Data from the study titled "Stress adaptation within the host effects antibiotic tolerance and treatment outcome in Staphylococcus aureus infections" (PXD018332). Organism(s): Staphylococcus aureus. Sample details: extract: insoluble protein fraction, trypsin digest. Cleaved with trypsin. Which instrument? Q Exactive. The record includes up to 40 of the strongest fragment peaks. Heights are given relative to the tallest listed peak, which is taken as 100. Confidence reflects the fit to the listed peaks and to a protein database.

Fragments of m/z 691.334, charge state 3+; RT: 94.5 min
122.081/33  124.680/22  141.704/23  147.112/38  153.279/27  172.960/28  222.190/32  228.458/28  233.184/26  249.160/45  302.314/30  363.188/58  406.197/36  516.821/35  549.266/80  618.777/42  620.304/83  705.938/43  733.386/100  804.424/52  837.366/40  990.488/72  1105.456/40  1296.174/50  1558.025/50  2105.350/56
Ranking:
1) LYEMFMGPLDAAIAWSEK, probability 0.90
Modified residues: none
Calculated mass: 2070.9795 Da
Backbone bonds with an ion: 8 of 17
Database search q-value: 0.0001
Protein: Leucine--tRNA ligase (leuS, P67512)
Precursor neutral mass: 2070.980 Da
Peak labels: 147.112 y1, 363.188 y3, 549.266 y4, 620.304 y5, 733.386 y6, 804.424 y7, 990.488 y9, 406.197 b3, 249.160 a2